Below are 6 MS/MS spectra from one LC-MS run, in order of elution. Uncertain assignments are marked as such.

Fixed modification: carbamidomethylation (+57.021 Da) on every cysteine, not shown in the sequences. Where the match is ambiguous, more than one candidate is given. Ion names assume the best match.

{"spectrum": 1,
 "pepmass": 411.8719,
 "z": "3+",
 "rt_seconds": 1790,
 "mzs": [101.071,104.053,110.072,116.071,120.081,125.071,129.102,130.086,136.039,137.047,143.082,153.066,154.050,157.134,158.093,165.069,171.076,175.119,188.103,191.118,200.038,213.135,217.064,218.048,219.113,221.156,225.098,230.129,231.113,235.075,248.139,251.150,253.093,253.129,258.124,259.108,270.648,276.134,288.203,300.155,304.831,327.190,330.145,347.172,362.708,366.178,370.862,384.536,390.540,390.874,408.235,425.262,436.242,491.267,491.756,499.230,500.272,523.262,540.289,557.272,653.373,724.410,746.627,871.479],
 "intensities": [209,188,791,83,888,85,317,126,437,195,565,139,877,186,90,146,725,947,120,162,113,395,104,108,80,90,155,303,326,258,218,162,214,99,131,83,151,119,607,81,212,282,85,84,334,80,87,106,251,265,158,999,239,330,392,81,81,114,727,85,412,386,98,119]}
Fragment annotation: 175.12 y1; 288.20 y2; 425.26 y3; 213.14 y3(2+); 540.29 y4; 270.65 y4(2+); 653.37 y5; 327.19 y5(2+); 724.41 y6; 362.71 y6(2+); 871.48 y7; 436.24 y7(2+); 500.27 y8(2+); 235.08 b2; 158.09 y1-17; 408.24 y3-17; 523.26 y4-17; 491.27 y8-18(2+); 491.76 y8-17(2+); 171.08 b2-64; 217.06 b2-18; 390.54 precursor-64(3+); 191.12 FA-28 internal; 219.11 FA internal; 225.10 DH-28 internal; 248.14 QF-28 internal; 251.15 HL internal; 253.09 DH internal; 276.13 QF internal; 300.16 ALD internal; 347.17 QFA internal; 366.18 LDH internal; 101.07 imm. Q; 104.05 imm. M; 110.07 imm. H; 120.08 imm. F; 390.87 precursor-64(3+) 13C
Assignment: SM(ox)QFALDHLR - 99%
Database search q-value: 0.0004
Organism: Escherichia coli
Order taken from the database: S1-M2

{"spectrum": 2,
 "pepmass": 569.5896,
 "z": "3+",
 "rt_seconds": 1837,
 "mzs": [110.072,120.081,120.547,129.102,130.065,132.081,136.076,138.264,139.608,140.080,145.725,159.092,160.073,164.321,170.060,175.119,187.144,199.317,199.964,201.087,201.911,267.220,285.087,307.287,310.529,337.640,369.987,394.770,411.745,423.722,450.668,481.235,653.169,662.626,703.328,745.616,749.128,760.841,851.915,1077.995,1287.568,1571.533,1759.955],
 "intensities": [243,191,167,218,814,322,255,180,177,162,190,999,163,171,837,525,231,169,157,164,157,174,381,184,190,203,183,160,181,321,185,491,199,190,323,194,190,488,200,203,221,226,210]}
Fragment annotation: 175.12 y1; 423.72 y7(2+); 481.24 y8(2+); 703.33 y12(2+); 760.84 y13(2+); 1287.57 y11-17; 159.09 imm. W
Assignment: WDTLDDDRANGCIR - 90%
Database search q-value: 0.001
Organism: Escherichia coli
Order taken from the database: T3-D6, R8-I13

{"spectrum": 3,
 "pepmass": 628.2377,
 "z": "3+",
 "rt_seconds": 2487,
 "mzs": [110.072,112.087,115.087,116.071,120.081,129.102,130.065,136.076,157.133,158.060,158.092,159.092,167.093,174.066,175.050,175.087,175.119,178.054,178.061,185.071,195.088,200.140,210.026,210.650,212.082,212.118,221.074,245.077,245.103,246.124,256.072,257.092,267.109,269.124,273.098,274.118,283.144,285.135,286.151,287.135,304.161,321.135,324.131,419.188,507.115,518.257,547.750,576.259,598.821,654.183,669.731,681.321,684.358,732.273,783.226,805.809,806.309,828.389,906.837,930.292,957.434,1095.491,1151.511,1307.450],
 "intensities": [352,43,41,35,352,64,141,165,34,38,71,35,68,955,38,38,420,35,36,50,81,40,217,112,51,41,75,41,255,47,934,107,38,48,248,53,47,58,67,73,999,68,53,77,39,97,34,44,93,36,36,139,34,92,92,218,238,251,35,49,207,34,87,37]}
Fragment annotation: none made
Assignment: unknown

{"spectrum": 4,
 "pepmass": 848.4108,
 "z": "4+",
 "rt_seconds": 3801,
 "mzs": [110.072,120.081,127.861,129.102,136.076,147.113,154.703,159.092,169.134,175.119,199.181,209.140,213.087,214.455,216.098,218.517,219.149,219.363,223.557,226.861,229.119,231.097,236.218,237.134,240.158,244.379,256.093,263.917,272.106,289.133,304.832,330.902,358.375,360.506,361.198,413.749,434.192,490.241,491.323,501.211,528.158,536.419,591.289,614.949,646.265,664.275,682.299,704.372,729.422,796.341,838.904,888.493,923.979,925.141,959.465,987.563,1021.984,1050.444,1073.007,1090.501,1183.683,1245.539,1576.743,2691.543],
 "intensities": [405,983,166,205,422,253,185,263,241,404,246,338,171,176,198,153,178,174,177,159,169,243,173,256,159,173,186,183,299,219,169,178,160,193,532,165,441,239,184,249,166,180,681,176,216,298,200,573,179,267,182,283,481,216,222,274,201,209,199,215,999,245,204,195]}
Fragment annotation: 175.12 y1; 361.20 y2; 490.24 y3; 591.29 y4; 704.37 y5; 888.49 y7; 987.56 y8; 1183.68 y10; 923.98 y15(2+); 237.13 b2; 682.30 b6; 796.34 b7; 434.19 b8(2+); 1050.44 b10-18; 209.14 a2; 213.09 PD internal; 231.10 TE internal; 289.13 CK internal; 501.21 PDCK internal; 664.28 PDCKY internal; 110.07 imm. H; 120.08 imm. F; 136.08 imm. Y; 159.09 imm. W
Assignment: HVANMENANSTEFVPDCKYPVVALITEWR - 90%
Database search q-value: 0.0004
Organism: Escherichia coli
Order taken from the database: H1-V2, A3-E6, N9-V14, P15-Y19, P20-V21, A23-L24

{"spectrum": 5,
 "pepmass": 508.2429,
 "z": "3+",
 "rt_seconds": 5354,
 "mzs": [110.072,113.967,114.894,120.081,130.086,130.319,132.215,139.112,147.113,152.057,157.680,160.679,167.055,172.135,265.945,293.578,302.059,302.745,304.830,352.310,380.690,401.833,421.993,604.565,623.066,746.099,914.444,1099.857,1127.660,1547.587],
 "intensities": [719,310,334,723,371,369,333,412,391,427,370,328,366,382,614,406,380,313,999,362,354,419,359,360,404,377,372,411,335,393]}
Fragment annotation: none made
Assignment: no confident match

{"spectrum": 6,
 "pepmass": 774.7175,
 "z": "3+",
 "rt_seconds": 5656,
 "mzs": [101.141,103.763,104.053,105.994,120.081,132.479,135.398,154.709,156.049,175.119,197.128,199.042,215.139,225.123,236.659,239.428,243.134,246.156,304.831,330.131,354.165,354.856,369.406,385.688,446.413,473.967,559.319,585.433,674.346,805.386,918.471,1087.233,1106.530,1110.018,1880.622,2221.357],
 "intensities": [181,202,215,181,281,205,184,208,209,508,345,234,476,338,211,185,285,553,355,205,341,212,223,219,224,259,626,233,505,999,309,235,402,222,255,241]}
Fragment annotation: 175.12 y1; 246.16 y2; 559.32 y5; 674.35 y6; 805.39 y7; 918.47 y8; 1106.53 y10; 243.13 b2; 225.12 b2-18; 354.17 b3-18; 215.14 a2; 197.13 PV internal; 330.13 EAE internal; 104.05 imm. M; 120.08 imm. F
Assignment: EIEAEFPVSITGMLMDAIEAR - 90%
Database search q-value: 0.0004
Organism: Escherichia coli
Order taken from the database: E1-I2, E3-T11, G12-M13, A17-E19

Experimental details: Biological source: Escherichia coli. E. coli K-12 lysate SEC-fractionated, crosslinked with DSS, pooled, reduced/alkylated, LysC/trypsin digested, SCX and hSAX fractionated; nano-RP C18 50 cm LC, Q Exactive HF (or Fusion Lumos), top10 stepped-HCD, precursors z=3-6. Sample details: strain: K-12 BW25113; material: cell lysate (soluble high molecular weight proteome); treatment: crosslinked with disuccinimidyl suberate; extract: SEC fractions pooled, SCX and hSAX fractionation; fraction: SCX 18, hSAX 10. The sample was digested using trypsin.